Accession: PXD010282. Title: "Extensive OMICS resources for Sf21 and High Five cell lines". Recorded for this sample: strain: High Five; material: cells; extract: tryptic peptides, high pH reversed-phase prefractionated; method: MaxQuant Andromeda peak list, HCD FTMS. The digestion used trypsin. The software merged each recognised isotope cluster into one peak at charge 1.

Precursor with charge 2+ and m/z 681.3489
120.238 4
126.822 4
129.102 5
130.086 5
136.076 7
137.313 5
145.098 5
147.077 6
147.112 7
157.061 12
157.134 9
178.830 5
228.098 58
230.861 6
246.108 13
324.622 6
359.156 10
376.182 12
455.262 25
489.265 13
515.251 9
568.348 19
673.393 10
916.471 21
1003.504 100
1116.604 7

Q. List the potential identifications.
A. SSAISNEALLNDK
Confidence: 0.99

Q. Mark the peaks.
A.
129.102: y1-H2O
130.086: y1-NH3
147.077: a2
147.112: y1
157.061: b2-H2O
228.098: b3-H2O
246.108: b3
359.156: y3-NH3
376.182: y3
489.265: y4
673.393: y6
916.471: y8
1003.504: y9

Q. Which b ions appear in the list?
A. b3.

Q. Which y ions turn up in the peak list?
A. y1, y3, y4, y6, y8 and y9.